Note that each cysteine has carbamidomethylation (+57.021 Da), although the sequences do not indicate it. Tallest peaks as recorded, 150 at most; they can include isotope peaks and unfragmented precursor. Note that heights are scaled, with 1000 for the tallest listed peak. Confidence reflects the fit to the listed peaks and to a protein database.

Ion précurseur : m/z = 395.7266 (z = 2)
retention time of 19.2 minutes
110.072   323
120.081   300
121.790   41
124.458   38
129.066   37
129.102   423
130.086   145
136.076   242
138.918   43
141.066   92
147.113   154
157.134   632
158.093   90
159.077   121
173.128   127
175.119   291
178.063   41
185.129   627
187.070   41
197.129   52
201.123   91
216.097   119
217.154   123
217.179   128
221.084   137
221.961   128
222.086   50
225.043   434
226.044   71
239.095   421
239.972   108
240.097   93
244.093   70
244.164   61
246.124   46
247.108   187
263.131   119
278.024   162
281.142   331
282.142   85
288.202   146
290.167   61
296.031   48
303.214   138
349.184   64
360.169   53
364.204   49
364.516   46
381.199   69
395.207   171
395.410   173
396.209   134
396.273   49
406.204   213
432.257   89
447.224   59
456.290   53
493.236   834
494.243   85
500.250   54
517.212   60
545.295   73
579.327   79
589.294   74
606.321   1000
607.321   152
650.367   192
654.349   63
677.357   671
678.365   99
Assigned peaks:
ion	m/z
y1 +R	175.119
y3 +SS	349.184
y4 +G	406.204
y5 +S	493.236
y6 +L	606.321
y7 +A	677.357
b2 +IA	185.129
y1-NH3	158.093
y6-NH3	589.294
a2	157.134
int. LS-CO	173.128
int. LS	201.123
y5 M+1	494.243
y6 M+1	607.321
y7 M+1	678.365
Interpretation: IALSGSSR
Confidence: 99%
PTMs: none
Chemical formula: C32H59N11O12
Calculated monoisotopic mass: 789.4345 Da
Cleavages seen: 6 of 7
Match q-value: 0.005
Observed mass: 789.439 Da
Residues whose order the peaks leave open: none

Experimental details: Peptides were generated by digestion with trypsin. Fragment spectra were generated by HCD and measured on Q Exactive.